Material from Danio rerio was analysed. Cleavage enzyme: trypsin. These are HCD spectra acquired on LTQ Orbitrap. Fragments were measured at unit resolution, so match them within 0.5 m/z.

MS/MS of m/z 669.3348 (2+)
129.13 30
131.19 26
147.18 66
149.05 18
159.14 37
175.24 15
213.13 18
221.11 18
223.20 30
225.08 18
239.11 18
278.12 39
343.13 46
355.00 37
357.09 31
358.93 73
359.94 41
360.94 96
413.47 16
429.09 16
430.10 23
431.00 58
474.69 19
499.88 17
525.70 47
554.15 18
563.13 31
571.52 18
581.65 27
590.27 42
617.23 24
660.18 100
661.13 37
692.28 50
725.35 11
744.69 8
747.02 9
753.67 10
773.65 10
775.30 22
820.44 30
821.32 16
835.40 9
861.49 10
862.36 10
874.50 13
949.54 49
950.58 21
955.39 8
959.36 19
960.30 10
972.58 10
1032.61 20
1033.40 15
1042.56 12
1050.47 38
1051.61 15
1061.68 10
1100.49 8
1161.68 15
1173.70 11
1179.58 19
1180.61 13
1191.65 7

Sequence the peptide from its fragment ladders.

The uncharged mass of the precursor at m/z 669.3348 (2+) is 1336.655 Da.

The y series is read from the C-terminus and starts from water plus a proton (19.018):
y1 147.18: +128.16 = K/Q
y2 278.12: +130.94 = M
y(n) 563.13: +285.01 = a gap that could be E + R, or V + W
y(n) 692.28: +129.15 = E
y(n) 820.44: +128.16 = K/Q
y(n) 949.54: +129.10 = E
y(n) 1050.47: +100.93 = T
y(n) 1179.58: +129.11 = E
Whole peptide (MH+) minus the last y ion: 158.08 = a gap that could be A + S, or G + T

b series read N-terminus first; origin at a proton (1.007):
b2 159.14: +158.13 = a gap that could be A + S, or G + T
b(n) 775.30: +616.16 = an unassigned stretch
b(n) 959.36: +184.06 = a gap that could be A + L/I, or P + S
b(n) 1191.65: +232.29 = a gap that could be M + T
From the final b ion to the whole peptide (MH+ minus water): 128.00 = K/Q

Given the precursor mass, the b ion at 959.36 and the y ion at 278.12 break bonds that are 101.19 apart: T

From these steps alone: <158.13>ETE(K/Q)E<184.06>TM(K/Q).

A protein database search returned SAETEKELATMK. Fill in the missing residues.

SA weighs 158.069, for the gap of 158.13.
LA weighs 184.121, for the gap of 184.06.
The whole peptide comes to 1336.654 Da, against 1336.655 measured.

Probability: 99%
Interpreted peaks:
147.18 y1 +K
278.12 y2 +M
563.13 y5 +LAT
692.28 y6 +E
820.44 y7 +K
949.54 y8 +E
1050.47 y9 +T
525.70 y9 2+
1179.58 y10 +E
590.27 y10 2+
159.14 b2 +SA
775.30 b7
959.36 b9 +LA
1191.65 b11 +TM
129.13 y1-H2O
1042.56 b10-H2O
131.19 a2
1032.61 y9-H2O or a10
660.18 parent-H2O 2+
821.32 y7 13C
950.58 y8 13C
960.30 b9 13C
1051.61 y9 13C
1180.61 y10 13C